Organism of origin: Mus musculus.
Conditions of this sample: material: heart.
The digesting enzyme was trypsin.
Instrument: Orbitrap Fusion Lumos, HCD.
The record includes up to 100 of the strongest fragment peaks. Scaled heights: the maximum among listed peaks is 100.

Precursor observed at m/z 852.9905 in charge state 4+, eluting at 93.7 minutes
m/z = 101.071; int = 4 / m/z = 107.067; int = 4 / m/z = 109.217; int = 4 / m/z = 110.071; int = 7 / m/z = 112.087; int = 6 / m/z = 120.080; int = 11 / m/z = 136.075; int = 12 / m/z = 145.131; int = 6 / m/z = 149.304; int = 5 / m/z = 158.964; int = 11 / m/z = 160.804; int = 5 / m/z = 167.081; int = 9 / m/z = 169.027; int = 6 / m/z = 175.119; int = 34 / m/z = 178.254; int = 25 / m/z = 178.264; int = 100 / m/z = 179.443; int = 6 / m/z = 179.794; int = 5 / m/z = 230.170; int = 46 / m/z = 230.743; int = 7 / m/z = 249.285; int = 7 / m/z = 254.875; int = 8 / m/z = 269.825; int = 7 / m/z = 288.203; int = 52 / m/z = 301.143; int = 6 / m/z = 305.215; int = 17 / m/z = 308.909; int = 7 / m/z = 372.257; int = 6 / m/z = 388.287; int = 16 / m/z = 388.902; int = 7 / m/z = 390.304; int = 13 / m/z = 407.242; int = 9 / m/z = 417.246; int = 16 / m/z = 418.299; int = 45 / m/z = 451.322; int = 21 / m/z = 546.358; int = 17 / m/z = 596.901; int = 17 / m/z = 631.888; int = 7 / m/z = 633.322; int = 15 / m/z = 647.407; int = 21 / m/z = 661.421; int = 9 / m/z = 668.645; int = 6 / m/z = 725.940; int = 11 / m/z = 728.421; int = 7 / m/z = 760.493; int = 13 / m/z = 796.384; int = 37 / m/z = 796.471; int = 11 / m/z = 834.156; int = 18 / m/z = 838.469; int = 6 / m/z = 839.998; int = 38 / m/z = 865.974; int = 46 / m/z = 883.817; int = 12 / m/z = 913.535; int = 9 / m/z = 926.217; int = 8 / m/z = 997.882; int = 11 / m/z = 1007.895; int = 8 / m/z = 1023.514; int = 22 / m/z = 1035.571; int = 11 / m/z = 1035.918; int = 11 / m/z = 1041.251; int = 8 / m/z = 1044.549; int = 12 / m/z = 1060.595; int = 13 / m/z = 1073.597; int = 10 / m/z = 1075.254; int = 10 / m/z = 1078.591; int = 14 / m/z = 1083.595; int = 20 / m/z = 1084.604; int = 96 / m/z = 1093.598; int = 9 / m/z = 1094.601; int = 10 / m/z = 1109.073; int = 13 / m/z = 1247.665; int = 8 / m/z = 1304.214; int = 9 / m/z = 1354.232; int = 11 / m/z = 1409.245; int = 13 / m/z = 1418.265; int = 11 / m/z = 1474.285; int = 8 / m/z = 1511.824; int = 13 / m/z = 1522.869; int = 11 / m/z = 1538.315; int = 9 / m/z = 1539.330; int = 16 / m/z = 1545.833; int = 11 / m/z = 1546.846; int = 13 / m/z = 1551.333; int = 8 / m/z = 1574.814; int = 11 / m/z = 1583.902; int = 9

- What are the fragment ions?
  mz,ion
175.119,y(1) +R
288.203,y(2) +L
417.246,y(3) +E
633.322,y(5) +SE
796.384,y(6) +Y
1023.514,y(8) +NI
865.974,y(11)++ +FQK[+304.2071]
1044.549,y(14)++ +ELD
1109.073,y(15)++ +E
883.817,y(16)+++ +K[+304.2071]
997.882,y(19)+++ +QTL
418.299,b(1) +[+304.2071]-L
546.358,b(2) +Q
647.407,b(3) +T
760.493,b(4) +L
596.901,b(5)++ +K[+304.2071]
661.421,b(6)++ +E
725.940,b(7)++ +E
839.998,b(9)++ +LD
913.535,b(10)++ +F
834.156,b(13)+++ +QK[+304.2071]N
926.217,b(15)+++ +IY
1041.251,b(18)+++ +SEE
390.304,a(1)
101.071,imm Q
112.087,imm R-NH3
120.080,imm F
136.075,imm Y
305.215,cleaved tag

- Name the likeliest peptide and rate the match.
  - [+304.2071]-LQTLK[+304.2071]EELDFQK[+304.2071]NIYSEELR, probability 0.99